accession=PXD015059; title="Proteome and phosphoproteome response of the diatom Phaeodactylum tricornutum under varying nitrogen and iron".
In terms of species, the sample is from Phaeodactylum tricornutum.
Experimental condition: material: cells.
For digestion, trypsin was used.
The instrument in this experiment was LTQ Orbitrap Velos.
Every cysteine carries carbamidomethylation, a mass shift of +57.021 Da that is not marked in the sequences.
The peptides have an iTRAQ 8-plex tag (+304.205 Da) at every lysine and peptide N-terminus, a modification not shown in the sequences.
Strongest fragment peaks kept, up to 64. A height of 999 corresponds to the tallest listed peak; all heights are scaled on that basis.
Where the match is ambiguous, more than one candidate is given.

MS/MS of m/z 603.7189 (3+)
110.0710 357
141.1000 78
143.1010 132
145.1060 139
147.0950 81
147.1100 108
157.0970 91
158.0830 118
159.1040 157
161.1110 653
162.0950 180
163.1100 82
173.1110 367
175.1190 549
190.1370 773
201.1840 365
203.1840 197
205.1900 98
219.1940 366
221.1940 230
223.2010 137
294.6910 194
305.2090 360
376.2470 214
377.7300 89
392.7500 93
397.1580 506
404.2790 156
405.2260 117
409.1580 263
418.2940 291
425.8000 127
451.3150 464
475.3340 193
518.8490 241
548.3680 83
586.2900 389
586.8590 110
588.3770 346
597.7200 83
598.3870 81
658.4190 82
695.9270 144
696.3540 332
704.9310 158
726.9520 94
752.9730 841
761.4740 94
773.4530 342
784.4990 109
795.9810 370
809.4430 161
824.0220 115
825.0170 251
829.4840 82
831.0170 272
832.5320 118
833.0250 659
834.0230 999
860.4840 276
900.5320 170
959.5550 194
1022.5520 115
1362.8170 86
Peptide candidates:
- IKVSPTSSLLR	99%
Mods: only the fixed ones
Explained intensity: 19%
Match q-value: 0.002
From protein: cytochrome-b5 reductase (PTTT1_LOCUS42549, A0A8J9TCR6)
Protein positions: 40-50
Explained peaks:
y1: 175.1190
whole tag: 305.2090
b1: 418.2940
b2^2: 425.8000
b3^2: 475.3340
b4^2: 518.8490
prec-H2O^3: 597.7200
b8-H2O^2: 695.9270
b8^2: 704.9310
b9^2: 761.4740
y7: 773.4530
y8: 860.4840
y9: 959.5550